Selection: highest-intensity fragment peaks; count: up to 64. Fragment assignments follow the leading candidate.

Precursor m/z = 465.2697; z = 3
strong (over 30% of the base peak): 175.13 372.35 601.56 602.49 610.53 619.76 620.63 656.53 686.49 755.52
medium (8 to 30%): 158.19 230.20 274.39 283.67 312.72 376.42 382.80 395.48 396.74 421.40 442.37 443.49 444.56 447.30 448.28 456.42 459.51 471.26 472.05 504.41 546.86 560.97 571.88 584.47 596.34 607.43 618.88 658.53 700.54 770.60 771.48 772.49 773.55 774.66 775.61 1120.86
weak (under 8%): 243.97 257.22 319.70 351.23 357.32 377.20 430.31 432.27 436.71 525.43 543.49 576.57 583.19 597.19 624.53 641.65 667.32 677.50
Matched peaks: -
Candidate: unidentified
Observed mass: 1392.787 Da

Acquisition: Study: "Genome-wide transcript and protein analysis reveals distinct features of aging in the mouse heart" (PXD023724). Sample origin: Mus musculus. Conditions of this sample: strain: Diversity Outbred; material: heart; mixed in run: 10 mice of ages 6, 12 and 18 months, both sexes. Cleavage enzyme: trypsin. Instrument = Orbitrap Fusion; fragmentation = CID. Fragment masses are of low resolution, good to about 0.5 m/z.